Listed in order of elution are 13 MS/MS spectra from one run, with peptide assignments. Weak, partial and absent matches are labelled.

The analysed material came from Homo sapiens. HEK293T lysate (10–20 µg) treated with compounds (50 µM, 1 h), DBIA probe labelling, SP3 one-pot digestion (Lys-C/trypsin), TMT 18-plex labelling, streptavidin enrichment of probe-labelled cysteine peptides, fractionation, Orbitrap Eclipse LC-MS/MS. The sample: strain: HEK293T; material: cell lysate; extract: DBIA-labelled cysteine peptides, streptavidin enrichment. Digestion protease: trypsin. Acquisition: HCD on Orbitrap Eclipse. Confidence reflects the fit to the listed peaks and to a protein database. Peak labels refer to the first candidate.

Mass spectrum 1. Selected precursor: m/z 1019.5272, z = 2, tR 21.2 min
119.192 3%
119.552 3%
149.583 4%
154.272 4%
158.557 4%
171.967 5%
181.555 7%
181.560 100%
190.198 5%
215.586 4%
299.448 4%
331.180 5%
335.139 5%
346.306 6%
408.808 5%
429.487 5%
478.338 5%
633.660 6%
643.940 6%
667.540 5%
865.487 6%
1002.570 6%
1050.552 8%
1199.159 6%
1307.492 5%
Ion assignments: no assignments
Interpretation: no peptide assigned

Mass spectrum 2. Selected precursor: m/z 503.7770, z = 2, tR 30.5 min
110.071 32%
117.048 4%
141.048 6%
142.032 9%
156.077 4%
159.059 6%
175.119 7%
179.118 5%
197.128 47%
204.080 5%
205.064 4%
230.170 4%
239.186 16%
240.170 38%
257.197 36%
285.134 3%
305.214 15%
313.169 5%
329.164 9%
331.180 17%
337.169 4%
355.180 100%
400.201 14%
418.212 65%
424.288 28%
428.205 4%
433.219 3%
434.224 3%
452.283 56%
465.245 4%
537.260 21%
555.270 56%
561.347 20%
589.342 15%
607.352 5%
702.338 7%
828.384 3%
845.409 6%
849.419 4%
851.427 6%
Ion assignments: no assignments
Interpretation: not identified

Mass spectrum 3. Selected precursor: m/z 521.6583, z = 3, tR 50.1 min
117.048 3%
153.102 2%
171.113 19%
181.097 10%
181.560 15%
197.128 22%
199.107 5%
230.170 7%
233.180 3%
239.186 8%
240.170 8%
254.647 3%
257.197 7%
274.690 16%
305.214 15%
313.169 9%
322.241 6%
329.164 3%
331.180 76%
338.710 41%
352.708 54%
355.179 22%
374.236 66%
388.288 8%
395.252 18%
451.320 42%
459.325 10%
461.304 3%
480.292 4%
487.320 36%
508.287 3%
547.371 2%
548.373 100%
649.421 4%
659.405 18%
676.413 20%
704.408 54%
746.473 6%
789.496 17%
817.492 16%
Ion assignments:
* 451.320 = y1+ +K[+304.2071]
* 548.373 = y2+ +P
* 274.690 = y2++
* 649.421 = y3+ +T
* 746.473 = y4+ +P
* 817.492 = b4+
* 305.214 = tag ion
Interpretation: [+304.2071]-NLERPTPK[+304.2071] - very weak, 35%

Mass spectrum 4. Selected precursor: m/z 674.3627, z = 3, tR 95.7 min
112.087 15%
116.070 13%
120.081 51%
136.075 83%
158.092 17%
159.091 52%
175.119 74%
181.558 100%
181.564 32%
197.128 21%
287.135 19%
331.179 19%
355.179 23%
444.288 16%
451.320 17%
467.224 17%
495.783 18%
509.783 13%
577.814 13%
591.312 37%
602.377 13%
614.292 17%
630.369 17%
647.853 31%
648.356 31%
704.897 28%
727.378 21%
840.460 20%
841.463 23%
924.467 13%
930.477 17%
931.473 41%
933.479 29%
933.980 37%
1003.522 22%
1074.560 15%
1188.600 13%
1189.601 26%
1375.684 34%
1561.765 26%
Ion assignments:
* 175.119 = y1+ +R
* 467.224 = y3+ +YE
* 614.292 = y4+ +F
* 727.378 = y5+ +L
* 840.460 = y6+ +I
* 1003.522 = y7+ +Y
* 1074.560 = y8+ +A
* 1188.600 = y9+ +N
* 509.783 = b5++
* 591.312 = b6++ +Y
* 647.853 = b7++ +I
* 158.092 = y1-NH3+
* 287.135 = y2-NH3+
* 630.369 = b2-NH3+
* 112.087 = imm(R-NH3)
* 120.081 = imm(F)
* 136.075 = imm(Y)
* 159.091 = imm(W)
* 648.356 = b7++ isotope
Interpretation: [+304.2071]-RWWNAYILFYER - very strong, 99%

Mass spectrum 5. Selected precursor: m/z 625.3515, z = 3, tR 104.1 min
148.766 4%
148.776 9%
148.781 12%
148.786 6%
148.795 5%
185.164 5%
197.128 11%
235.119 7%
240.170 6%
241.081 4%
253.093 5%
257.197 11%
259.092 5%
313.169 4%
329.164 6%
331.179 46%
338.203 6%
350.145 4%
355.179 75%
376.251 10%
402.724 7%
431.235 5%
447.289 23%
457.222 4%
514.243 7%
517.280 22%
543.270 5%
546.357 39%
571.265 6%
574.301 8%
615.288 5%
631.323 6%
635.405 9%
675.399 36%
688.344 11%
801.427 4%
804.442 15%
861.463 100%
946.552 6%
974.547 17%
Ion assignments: no assignments
Interpretation: none found

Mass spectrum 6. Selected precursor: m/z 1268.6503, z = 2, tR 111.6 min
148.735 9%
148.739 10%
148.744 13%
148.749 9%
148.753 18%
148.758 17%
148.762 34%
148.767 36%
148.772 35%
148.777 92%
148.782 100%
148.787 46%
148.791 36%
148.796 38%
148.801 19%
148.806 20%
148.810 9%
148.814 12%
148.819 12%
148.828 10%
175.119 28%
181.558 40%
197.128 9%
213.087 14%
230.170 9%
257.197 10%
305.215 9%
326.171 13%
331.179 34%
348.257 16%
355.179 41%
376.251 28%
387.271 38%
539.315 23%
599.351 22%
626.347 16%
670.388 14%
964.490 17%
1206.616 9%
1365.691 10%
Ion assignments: no assignments
Interpretation: no confident match

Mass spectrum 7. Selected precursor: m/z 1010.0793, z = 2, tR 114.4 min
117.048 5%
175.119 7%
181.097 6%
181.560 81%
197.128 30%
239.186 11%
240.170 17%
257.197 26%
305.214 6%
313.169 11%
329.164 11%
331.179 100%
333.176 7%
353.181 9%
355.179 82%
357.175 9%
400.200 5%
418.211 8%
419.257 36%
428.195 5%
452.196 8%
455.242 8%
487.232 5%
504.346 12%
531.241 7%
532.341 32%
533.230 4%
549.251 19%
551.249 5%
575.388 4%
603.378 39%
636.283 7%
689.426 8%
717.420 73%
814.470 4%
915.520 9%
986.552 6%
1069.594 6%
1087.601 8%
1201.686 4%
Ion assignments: no assignments
Interpretation: unknown

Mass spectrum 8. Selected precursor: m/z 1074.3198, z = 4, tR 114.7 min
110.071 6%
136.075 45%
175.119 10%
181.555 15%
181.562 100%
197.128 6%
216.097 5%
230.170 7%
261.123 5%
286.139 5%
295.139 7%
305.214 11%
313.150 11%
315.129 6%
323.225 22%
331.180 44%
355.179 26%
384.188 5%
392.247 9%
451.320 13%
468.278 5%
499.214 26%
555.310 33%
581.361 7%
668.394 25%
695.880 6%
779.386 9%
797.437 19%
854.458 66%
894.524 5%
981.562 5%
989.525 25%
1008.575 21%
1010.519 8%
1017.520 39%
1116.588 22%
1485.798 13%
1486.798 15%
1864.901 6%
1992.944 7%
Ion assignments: no assignments
Interpretation: no reliable match

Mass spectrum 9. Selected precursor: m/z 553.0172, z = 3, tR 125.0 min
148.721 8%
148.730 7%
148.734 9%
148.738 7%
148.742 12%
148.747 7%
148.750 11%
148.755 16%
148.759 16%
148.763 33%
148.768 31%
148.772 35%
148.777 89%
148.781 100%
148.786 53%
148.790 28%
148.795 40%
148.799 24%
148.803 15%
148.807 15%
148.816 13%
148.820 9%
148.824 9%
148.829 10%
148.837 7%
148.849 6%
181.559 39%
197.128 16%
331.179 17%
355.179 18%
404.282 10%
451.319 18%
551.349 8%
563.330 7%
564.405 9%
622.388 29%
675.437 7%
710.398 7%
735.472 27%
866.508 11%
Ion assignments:
* 451.319 = y1+ +K[+304.2071]
* 564.405 = y2+ +L
* 404.282 = b1+ +[+304.2071]-V
* 551.349 = b2+ +F
* 622.388 = b3+ +A
* 735.472 = b4+ +L
* 866.508 = b5+ +M
* 675.437 = y3-NH3+
Interpretation: [+304.2071]-VFALMVQLK[+304.2071] - strong, 90%

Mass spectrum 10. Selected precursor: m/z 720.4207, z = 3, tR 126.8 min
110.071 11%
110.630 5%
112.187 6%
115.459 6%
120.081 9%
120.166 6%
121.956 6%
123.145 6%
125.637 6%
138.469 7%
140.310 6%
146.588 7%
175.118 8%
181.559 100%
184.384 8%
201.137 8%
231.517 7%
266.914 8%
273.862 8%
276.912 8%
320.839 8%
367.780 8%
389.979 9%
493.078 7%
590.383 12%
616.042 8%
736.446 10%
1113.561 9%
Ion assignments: no assignments
Interpretation: unidentified

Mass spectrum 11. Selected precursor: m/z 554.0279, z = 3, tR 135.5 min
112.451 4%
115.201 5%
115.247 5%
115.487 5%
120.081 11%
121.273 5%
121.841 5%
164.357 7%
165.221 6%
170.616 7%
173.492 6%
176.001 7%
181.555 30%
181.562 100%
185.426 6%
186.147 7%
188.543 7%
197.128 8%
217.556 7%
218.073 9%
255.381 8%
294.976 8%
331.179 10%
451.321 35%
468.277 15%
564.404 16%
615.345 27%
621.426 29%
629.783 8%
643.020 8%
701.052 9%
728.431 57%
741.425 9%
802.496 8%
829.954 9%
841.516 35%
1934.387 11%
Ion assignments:
* 451.321 = y1+ +K[+304.2071]
* 564.404 = y2+ +L
* 621.426 = y3+ +G
* 468.277 = b1+ +[+304.2071]-Y
* 615.345 = b2+ +F
* 728.431 = b3+ +L
* 841.516 = b4+ +L
* 120.081 = imm(F)
Interpretation: [+304.2071]-YFLLVVGLK[+304.2071] - very strong, 98%

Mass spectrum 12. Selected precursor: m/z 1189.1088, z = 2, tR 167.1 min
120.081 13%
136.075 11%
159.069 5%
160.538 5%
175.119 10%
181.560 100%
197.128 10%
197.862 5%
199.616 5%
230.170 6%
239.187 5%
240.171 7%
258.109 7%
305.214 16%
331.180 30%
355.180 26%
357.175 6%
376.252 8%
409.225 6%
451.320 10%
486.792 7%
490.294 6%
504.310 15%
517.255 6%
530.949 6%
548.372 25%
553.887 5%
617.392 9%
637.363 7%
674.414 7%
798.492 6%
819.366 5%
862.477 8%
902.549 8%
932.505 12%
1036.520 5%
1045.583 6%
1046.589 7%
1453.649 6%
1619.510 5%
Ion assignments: no assignments
Interpretation: unassigned

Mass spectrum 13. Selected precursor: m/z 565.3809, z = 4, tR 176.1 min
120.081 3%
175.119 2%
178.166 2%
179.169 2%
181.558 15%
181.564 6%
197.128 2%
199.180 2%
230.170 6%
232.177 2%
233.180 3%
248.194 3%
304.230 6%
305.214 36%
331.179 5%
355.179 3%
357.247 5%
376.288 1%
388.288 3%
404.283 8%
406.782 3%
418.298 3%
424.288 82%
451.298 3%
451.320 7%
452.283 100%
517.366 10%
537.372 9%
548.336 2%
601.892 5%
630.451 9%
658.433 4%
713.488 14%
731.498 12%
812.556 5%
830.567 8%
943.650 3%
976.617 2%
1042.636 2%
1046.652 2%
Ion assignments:
* 451.320 = y1+ +K[+304.2071]
* 601.892 = y5++
* 658.433 = y6++ +I
* 404.283 = b1+ +[+304.2071]-V
* 517.366 = b2+ +L
* 630.451 = b3+ +L
* 731.498 = b4+ +T
* 830.567 = b5+ +V
* 943.650 = b6+ +L
* 713.488 = b4-H2O+
* 812.556 = b5-H2O+
* 376.288 = a1+
* 120.081 = imm(F)
* 305.214 = tag ion
Interpretation: [+304.2071]-VLLTVLIAFTK[+304.2071]K[+304.2071] - very strong, 99%